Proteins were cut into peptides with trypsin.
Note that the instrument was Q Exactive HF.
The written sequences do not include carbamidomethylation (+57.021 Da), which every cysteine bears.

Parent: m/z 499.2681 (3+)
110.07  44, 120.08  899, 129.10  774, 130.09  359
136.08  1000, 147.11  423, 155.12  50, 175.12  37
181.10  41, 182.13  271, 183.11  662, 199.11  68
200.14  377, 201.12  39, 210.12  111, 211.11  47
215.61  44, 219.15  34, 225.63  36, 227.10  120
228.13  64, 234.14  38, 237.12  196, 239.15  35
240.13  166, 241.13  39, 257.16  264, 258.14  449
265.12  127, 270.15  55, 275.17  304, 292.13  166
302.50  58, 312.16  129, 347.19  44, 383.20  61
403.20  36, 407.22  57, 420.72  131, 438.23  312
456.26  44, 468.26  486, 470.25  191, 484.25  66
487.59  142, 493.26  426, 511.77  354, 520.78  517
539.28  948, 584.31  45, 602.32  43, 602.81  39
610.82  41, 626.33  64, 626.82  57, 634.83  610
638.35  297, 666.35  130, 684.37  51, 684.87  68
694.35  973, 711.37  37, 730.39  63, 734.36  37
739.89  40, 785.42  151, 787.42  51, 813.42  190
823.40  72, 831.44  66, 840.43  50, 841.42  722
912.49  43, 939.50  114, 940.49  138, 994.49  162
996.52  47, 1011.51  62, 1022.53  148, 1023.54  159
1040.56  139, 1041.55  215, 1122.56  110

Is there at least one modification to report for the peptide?
No, none.

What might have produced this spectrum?
- QVTRPEFVTYQK, confident, 99%

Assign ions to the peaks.
120.08 (Imm-F) | 129.10 (y1-H2O) | 130.09 (y1-NH3) | 136.08 (Imm-Y) | 147.11 (y1) | 183.11 (int(VT-H2O)) | 199.11 (int(PE-CO)) | 200.14 (a2) | 201.12 (int(VT)) | 210.12 (b2-H2O) | 211.11 (b2-NH3) | 227.10 (int(PE)) | 228.13 (b2) | 234.14 (b4-H2O++) | 237.12 (int(TY-CO)) | 257.16 (y2-H2O) | 258.14 (y2-NH3) | 265.12 (int(TY)) | 270.15 (y4++) | 275.17 (y2) | 292.13 (int(YQ)) | 312.16 (b3-NH3) | 347.19 (b6-H2O++) | 383.20 (int(RPE)) | 420.72 (b7-H2O++) | 438.23 (y3) | 468.26 (b4-NH3) | 470.25 (b8-H2O++) | 484.25 (int(TRPE)) | 493.26 (p-H2O+++) | 520.78 (b9-H2O++) | 539.28 (y4) | 584.31 (y9++) | 602.32 (b10-H2O++) | 602.81 (b10-NH3++) | 626.33 (y10-NH3++) | 634.83 (y10++) | 638.35 (y5) | 684.37 (y11++) | 684.87 (y11++ isotope) | 694.35 (b6-NH3) | 785.42 (y6) | 840.43 (b7-H2O) | 841.42 (b7-NH3) | 939.50 (b8-H2O) | 940.49 (b8-NH3) | 994.49 (y8-NH3) | 1011.51 (y8) | 1040.56 (b9-H2O)

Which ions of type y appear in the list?
y1, y2, y3, y4, y5, y6, y8, y9, y10 and y11.

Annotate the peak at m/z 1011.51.
The signal at m/z 1011.51 is annotated y8: the last 8 residues (PEFVTYQK), charge 1+.

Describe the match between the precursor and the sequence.
The theoretical value, m/z 499.2683, yields a relative error of -0.4 ppm.

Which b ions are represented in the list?
b2.